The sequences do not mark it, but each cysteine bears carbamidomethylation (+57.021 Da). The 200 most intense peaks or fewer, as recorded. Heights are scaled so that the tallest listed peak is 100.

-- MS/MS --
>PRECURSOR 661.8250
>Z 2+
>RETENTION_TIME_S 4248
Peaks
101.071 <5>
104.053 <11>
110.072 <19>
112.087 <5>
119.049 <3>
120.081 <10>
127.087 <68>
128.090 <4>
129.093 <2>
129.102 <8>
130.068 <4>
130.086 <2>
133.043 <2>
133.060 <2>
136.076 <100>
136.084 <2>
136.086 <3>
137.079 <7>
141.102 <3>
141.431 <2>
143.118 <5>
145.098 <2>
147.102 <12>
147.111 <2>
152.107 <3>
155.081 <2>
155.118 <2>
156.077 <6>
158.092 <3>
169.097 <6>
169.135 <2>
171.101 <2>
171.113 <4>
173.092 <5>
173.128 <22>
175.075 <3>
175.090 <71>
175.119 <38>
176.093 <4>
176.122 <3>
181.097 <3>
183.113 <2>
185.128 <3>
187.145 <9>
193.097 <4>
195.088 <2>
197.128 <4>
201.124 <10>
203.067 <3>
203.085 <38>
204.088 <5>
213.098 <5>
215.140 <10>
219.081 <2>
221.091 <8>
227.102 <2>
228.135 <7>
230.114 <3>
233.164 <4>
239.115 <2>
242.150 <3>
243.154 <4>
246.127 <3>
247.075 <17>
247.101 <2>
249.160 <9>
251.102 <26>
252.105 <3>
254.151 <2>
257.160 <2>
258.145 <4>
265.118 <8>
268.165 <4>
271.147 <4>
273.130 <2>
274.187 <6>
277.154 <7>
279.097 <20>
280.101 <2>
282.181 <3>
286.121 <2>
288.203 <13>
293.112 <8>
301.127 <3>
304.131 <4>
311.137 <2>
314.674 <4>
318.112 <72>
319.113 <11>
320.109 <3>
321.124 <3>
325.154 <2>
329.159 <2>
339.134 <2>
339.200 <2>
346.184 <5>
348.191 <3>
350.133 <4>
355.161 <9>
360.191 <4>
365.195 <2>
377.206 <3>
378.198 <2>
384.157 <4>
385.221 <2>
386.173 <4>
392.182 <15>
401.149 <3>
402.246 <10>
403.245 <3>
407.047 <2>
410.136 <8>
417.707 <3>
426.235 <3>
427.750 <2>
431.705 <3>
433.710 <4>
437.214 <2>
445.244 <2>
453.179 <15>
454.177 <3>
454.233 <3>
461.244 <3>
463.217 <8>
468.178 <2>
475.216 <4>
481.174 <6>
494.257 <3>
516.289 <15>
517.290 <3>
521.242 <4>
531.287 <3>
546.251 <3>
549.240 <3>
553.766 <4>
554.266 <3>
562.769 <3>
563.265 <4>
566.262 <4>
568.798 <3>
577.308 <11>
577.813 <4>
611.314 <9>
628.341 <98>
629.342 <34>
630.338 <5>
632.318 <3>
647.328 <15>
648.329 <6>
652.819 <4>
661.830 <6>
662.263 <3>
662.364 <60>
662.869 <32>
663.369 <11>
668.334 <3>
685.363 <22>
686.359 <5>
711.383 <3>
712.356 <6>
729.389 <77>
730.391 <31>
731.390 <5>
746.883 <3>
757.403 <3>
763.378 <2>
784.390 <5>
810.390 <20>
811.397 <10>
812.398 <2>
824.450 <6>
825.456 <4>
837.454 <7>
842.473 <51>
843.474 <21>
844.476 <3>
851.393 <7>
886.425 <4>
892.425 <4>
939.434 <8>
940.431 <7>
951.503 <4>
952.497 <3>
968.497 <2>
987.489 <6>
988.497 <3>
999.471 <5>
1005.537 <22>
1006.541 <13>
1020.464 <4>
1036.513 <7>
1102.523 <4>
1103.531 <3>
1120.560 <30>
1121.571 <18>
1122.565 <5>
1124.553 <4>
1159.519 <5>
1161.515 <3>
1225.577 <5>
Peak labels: 175.12 y1 +R, 274.19 y2 +V, 402.25 y3 +Q, 531.29 y4 +E, 628.34 y5 +P, 314.67 y5++, 729.39 y6 +T, 365.20 y6++, 842.47 y7 +L, 1005.54 y8 +Y, 1120.56 y9 +D, 203.09 b2 +AM, 318.11 b3 +D, 481.17 b4 +Y, 158.09 y1-NH3, 257.16 y2-NH3, 385.22 y3-NH3, 611.31 y5-NH3, 711.38 y6-H2O, 712.36 y6-NH3, 175.09 a2, 453.18 a4, 652.82 prec-H2O++, 187.15 internal LT-CO, 197.13 internal LT-H2O, 215.14 internal LT, 219.08 internal MD-CO, 227.10 internal PE, 228.14 internal QV, 247.08 internal MD, 249.16 internal YL-CO, 251.10 internal DY-CO, 277.15 internal YL, 279.10 internal DY, 355.16 internal PEQ, 392.18 internal DYL, 410.14 internal MDY, 101.07 immonium Q, 104.05 immonium M, 112.09 immonium R-NH3, 136.08 immonium Y, 137.08 immonium Y isotope, 176.09 a2 isotope, 176.12 y1 isotope, 204.09 b2 isotope, 252.11 internal DY-CO isotope, 280.10 internal DY isotope, 319.11 b3 isotope, 403.25 y3 isotope, 629.34 y5 isotope, 730.39 y6 isotope, 731.39 y6 2nd isotope, 843.47 y7 isotope, 844.48 y7 2nd isotope, 1006.54 y8 isotope, 1121.57 y9 isotope, 1122.57 y9 2nd isotope
Top hit: AMDYLTPEQVR
Est. probability: 99%
Modified residues: none
Elemental formula: C57H91N15O19S
Theoretical neutral mass: 1321.6336 Da
Backbone bonds with an ion: 9 of 10
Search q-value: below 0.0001
Protein: Radial spoke protein 10 (CHLRE_16g690450v5, A0A2K3CU78)
Organism: Chlamydomonas reinhardtii
Order not shown by the fragments: A1-M2

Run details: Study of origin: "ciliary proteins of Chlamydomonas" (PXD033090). This sample is of Chlamydomonas reinhardtii origin. Conditions of this sample: strain: 21gr (CC-1690, mt+); genotype: wild type; material: cilia. Peptides were generated by digestion with trypsin. Which instrument and fragmentation? Q Exactive HF and HCD.